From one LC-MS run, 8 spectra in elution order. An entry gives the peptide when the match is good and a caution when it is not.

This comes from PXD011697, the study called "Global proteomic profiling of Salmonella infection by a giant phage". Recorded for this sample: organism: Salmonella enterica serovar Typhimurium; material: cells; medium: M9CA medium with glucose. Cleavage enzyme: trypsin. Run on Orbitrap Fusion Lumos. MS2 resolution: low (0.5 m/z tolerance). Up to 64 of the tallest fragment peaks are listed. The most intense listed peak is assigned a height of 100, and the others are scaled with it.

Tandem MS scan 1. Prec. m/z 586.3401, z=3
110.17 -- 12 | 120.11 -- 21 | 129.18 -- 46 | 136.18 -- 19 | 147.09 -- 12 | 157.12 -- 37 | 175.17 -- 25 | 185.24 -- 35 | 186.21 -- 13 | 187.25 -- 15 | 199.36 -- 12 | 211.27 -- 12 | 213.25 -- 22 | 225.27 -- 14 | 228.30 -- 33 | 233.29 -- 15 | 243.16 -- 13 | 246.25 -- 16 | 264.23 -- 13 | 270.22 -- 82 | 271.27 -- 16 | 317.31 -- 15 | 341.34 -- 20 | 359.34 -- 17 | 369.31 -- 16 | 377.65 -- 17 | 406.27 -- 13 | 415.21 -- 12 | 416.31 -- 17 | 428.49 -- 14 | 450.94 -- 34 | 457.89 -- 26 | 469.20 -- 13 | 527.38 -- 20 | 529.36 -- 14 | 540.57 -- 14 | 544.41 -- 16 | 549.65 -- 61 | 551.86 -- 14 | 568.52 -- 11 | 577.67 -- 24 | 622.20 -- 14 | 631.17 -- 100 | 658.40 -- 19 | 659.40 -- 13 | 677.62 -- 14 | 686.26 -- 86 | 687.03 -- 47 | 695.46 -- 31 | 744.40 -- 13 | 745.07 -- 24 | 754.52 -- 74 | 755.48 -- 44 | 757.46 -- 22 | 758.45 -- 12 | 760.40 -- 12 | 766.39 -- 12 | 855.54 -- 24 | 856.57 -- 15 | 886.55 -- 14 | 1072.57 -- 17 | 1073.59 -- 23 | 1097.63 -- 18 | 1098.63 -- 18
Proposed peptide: GVIVQYGGQTPLK(+57.02)LAR
Chance of being right: 0.70
Fragment annotation: 129.18 = a2 | 136.18 = imm. Y | 157.12 = b2 | 175.17 = y1 | 185.24 = b4²⁺ | 246.25 = y2 | 270.22 = b3 | 359.34 = y3 | 369.31 = b4 | 428.49 = y7²⁺ | 527.38 = y4-NH3 | 544.41 = y4 | 549.65 = y10²⁺ | 631.17 = y11²⁺ | 744.40 = y13²⁺ | 754.52 = y6 | 755.48 = y6 isotope | 855.54 = y7 | 856.57 = y7 isotope | 1097.63 = y10

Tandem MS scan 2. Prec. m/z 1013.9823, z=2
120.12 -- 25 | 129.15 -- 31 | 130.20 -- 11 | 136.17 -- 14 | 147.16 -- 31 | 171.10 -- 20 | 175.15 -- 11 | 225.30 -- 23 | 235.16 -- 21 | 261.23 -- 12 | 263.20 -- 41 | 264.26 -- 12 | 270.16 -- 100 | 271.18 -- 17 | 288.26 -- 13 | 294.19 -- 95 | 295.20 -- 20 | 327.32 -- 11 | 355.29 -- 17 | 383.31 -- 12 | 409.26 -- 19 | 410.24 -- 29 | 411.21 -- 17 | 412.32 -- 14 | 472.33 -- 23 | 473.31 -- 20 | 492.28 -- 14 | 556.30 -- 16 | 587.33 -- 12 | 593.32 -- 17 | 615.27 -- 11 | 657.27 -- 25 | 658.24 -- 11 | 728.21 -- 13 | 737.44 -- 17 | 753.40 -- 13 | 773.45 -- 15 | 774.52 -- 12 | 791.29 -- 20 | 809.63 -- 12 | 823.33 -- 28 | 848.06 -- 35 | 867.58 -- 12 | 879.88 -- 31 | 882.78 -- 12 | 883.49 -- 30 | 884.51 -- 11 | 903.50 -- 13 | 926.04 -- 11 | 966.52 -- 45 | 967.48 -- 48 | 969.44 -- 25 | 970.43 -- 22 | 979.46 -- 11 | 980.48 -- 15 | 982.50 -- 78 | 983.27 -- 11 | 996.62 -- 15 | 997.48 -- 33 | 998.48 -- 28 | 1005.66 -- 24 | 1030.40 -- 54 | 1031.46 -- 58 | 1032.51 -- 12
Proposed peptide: unassigned

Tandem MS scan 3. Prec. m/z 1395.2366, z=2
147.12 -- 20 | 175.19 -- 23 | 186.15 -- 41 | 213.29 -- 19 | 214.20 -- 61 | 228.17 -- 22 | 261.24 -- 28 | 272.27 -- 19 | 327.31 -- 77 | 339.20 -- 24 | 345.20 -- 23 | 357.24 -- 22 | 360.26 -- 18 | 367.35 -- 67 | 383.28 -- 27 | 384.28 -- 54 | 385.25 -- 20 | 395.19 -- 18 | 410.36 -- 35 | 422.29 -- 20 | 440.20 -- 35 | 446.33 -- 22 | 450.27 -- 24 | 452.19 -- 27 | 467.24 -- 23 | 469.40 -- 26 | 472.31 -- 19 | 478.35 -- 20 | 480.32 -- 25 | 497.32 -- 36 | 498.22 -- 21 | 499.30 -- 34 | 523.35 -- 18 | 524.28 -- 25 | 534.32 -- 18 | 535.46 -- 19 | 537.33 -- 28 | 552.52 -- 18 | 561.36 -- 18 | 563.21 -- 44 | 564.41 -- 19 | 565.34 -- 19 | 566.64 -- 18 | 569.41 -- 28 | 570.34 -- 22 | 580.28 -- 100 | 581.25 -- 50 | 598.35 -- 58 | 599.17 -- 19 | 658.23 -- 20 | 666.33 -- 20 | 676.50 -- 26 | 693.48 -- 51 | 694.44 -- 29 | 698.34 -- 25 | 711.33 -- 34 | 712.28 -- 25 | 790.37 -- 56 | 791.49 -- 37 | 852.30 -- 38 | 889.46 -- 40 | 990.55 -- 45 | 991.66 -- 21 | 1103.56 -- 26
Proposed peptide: NVLGLTLPQTLEQYDITVTQDEAVK isolated at M+1
Chance of being right: 0.99
Fragment annotation: 147.12 = y1 | 186.15 = a2 | 214.20 = b2 | 228.17 = y2-H2O | 327.31 = b3 | 384.28 = b4 | 385.25 = b4 isotope | 446.33 = y4 | 469.40 = a5 | 480.32 = b5-NH3 | 497.32 = b5 | 561.36 = y5 | 580.28 = b6-H2O | 581.25 = b6-H2O isotope | 598.35 = b6 | 599.17 = b6 isotope | 693.48 = b7-H2O | 711.33 = b7 | 790.37 = y7 | 791.49 = y7 isotope | 889.46 = y8 | 990.55 = y9 | 991.66 = y9 isotope | 1103.56 = y10

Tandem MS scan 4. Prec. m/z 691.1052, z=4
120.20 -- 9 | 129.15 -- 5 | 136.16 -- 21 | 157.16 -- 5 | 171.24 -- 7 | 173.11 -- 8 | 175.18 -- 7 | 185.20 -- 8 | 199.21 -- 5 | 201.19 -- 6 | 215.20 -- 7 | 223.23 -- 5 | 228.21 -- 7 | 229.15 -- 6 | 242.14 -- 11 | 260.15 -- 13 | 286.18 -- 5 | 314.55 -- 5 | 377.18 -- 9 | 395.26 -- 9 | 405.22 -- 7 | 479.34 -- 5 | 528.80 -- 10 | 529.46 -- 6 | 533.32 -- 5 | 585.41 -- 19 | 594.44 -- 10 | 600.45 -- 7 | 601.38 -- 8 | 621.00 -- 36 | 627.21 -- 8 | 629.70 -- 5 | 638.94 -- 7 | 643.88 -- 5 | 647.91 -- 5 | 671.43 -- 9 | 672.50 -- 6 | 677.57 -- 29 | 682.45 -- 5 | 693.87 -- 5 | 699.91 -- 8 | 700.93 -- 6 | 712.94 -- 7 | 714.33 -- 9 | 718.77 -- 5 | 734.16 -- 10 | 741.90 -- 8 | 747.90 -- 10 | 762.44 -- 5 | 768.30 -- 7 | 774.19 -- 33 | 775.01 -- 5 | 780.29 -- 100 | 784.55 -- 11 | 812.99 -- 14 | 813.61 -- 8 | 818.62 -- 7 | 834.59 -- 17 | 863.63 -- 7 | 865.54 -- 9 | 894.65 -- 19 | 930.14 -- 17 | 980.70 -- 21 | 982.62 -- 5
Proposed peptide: DGSYPSGHTAYGTLLALVLSEARPER isolated at M+1
Chance of being right: 0.99
Fragment annotation: 136.16 = imm. Y | 157.16 = y1-H2O | 173.11 = b2 | 175.18 = y1 | 201.19 = y3²⁺ | 242.14 = b3-H2O | 260.15 = b3 | 286.18 = y2-H2O | 405.22 = b4-H2O | 479.34 = y8²⁺ | 528.80 = y9²⁺ | 585.41 = y10²⁺ | 621.00 = y11²⁺ | 647.91 = b13²⁺ | 677.57 = y12²⁺ | 699.91 = y19³⁺ | 734.16 = y13²⁺ | 747.90 = y21³⁺ | 774.19 = y22-H2O³⁺ | 780.29 = y22³⁺ | 784.55 = y14²⁺ | 812.99 = y15²⁺ | 834.59 = y23³⁺ | 894.65 = y16²⁺ | 930.14 = y17²⁺ | 980.70 = y18²⁺

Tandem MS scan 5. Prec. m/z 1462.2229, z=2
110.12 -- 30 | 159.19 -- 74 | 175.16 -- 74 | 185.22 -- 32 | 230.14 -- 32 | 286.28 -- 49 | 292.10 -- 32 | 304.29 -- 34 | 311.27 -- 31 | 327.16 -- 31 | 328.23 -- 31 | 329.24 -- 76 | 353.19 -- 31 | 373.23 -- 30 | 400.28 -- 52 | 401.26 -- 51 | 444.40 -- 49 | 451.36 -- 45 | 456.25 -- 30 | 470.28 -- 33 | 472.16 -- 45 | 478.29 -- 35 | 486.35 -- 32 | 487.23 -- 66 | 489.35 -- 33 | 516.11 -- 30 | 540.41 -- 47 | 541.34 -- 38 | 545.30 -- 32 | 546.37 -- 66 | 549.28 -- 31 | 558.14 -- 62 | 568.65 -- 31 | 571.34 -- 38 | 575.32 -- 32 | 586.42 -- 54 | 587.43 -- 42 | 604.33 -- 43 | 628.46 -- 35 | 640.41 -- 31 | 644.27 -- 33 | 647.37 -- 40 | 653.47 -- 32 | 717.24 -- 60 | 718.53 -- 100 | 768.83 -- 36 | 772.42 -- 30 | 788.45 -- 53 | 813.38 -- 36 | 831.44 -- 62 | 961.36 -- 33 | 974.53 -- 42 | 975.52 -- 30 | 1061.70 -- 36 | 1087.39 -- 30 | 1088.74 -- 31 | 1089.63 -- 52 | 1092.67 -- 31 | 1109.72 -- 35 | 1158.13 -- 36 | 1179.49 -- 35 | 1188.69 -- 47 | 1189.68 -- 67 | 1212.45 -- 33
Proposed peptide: VWSAAASTGEEPYSIAITLADALGM(+15.99)APGR isolated at M+2
Chance of being right: 0.98
Fragment annotation: 159.19 = imm. W | 175.16 = y1 | 286.28 = b2 | 311.27 = y3-H2O | 329.24 = y3 | 373.23 = b3 | 400.28 = y4 | 444.40 = b4 | 586.42 = b6 | 604.33 = y6 | 788.45 = y8 | 831.44 = b9 | 974.53 = y10 | 975.52 = y10 isotope | 1089.63 = b11 | 1188.69 = y12

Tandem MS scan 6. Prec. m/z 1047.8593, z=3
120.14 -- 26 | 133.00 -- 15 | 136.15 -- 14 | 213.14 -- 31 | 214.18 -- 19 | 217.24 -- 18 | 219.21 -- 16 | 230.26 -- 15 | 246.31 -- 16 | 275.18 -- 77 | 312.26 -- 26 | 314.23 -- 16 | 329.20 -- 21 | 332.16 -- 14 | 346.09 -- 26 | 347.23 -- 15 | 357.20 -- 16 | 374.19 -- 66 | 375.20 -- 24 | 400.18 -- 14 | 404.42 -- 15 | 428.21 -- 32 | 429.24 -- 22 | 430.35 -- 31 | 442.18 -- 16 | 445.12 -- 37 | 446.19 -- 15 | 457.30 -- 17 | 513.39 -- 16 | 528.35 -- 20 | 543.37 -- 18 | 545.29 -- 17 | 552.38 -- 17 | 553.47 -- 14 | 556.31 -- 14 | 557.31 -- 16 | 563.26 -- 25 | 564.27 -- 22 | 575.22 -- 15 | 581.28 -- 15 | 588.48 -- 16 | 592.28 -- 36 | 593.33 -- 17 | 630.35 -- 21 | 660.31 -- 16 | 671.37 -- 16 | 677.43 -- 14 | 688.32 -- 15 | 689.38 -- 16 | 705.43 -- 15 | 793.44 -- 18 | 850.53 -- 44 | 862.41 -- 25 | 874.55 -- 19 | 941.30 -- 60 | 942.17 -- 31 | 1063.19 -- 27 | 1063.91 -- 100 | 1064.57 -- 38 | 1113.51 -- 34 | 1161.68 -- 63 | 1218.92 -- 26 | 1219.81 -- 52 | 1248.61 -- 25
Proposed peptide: C(+57.02)NVAFLPDVPFPDTLHLESDLATALAASR isolated at M+1
Chance of being right: 0.35
Fragment annotation: 120.14 = imm. F | 133.00 = a1 | 275.18 = b2 | 346.09 = a3 | 357.20 = b3-NH3 | 374.19 = b3 | 375.20 = b3 isotope | 404.42 = y4 | 428.21 = b4-NH3 | 445.12 = b4 | 446.19 = b4 isotope | 557.31 = y16³⁺ or b10²⁺ | 575.22 = b5-NH3 | 588.48 = y6 | 592.28 = b5 | 593.33 = b5 isotope | 688.32 = b6-NH3 | 689.38 = y7 | 705.43 = b6 | 850.53 = y24³⁺ | 941.30 = y18²⁺ | 1063.19 = y20²⁺ | 1113.51 = b10 | 1218.92 = y23²⁺

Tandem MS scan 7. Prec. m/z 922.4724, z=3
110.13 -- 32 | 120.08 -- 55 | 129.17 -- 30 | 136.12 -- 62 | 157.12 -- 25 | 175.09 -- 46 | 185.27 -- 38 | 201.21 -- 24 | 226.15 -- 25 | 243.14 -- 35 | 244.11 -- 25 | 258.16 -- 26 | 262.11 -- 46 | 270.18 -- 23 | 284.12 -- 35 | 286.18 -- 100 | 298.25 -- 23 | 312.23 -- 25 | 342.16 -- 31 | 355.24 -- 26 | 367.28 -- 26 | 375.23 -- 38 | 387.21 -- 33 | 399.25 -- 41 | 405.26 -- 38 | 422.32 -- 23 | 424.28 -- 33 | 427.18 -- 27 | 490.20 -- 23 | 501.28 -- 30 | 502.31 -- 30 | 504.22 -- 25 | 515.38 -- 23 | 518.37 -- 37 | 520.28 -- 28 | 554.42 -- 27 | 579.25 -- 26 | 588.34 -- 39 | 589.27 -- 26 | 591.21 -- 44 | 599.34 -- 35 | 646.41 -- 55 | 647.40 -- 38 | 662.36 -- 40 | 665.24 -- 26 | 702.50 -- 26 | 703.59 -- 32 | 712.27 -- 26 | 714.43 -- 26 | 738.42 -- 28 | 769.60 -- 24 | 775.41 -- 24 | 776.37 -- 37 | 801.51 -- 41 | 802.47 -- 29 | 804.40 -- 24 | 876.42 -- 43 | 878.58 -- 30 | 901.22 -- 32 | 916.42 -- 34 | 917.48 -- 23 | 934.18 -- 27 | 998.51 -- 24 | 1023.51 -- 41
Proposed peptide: M(+15.99)NLNVQQAGGSVLVVSQFTLAADTER isolated at M+1
Chance of being right: 0.80
Alternative assignments: M(+15.99)NLN(+0.98)VQQAGGSVLVVSQFTLAADTER [0.05]
Fragment annotation (first sequence): 120.08 = imm. F | 157.12 = y1-H2O | 175.09 = y1 | 262.11 = b2 | 375.23 = b3 | 405.26 = y3 | 515.38 = b10²⁺ | 520.28 = y4 | 588.34 = b5 | 591.21 = y5 | 662.36 = y6 | 665.24 = b13²⁺ | 714.43 = b14²⁺ | 775.41 = y7 | 876.42 = y8 | 916.42 = prec-H2O³⁺ | 1023.51 = y9

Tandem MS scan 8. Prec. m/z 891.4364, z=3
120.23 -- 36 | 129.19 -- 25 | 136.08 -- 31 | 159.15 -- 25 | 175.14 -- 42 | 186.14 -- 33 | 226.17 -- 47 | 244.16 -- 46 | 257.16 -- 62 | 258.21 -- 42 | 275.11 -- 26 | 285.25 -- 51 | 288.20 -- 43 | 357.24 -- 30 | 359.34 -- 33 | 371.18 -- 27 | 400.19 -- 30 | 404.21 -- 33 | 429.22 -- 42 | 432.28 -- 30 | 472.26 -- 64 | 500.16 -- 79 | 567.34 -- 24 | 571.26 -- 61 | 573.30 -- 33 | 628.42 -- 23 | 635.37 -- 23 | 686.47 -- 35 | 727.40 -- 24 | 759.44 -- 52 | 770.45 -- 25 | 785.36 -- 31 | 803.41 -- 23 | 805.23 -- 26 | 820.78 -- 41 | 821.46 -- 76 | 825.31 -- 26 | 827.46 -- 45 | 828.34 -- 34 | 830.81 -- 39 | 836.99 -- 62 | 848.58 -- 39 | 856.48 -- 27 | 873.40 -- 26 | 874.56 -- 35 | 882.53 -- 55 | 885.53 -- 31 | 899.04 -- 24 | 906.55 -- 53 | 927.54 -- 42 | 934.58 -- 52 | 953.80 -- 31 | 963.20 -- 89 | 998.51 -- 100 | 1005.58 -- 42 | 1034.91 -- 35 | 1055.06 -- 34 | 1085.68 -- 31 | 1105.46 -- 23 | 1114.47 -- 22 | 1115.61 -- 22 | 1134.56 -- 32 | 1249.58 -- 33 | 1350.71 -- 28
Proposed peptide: not identified